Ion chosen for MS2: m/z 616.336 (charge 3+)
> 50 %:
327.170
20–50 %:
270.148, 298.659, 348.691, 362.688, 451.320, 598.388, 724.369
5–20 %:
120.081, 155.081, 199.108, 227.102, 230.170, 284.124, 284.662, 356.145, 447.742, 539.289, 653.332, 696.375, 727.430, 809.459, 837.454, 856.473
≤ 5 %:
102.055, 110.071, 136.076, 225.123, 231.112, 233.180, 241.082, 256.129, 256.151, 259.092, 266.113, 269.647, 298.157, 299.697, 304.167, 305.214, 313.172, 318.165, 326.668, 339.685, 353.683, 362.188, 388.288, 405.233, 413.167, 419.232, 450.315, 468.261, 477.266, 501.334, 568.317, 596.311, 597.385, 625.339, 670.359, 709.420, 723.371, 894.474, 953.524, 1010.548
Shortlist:
1. [TMTpro]-D[Dehydrated]HGGALGPEEFK[TMTpro] (probable)
Mods: a TMTpro tag on the N-terminus, dehydration on D1 and a TMTpro tag on K12
Formula: C71[13C]14H129N17[15N]4O24
Explained intensity: 86%
Species: Homo sapiens
Explained peaks: 102.055 is imm(E); 110.071 is imm(H); 120.081 is imm(F); 155.081 is int. GP; 199.108 is int. PE-CO; 227.102 is int. PE; 241.082 is int. EE-H2O; 259.092 is int. EE; 266.113 is int. GPE-H2O; 270.148 is b2++; 284.124 is int. GPE; 298.659 is b3++; 299.697 is y2++; 305.214 is whole tag; 318.165 is b4-H2O++; 327.170 is b4++; 353.683 is b5-H2O++; 356.145 is int. PEE; 362.688 is b5++; 413.167 is int. GPEE; 419.232 is b6++; 447.742 is b7++; 451.320 is y1; 468.261 is y5-H2O++; 477.266 is y5++; 539.289 is b2; 568.317 is a3; 596.311 is b3; 598.388 is y2; 625.339 is a4; 653.332 is b4; 696.375 is a5; 709.420 is y3-H2O; 724.369 is b5; 727.430 is y3; 809.459 is a6; 837.454 is b6; 856.473 is y4; 894.474 is b7; 953.524 is y5; 1010.548 is y6

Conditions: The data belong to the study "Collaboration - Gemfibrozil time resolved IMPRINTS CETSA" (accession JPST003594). In terms of species, the sample is from Homo sapiens. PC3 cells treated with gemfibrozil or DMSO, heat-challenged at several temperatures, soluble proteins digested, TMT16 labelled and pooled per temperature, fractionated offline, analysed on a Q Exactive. Recorded for this sample: strain: PC3; fraction: 5. Proteolytic enzyme: trypsin. Mass spectrometer: Q Exactive. Fragmentation method: HCD.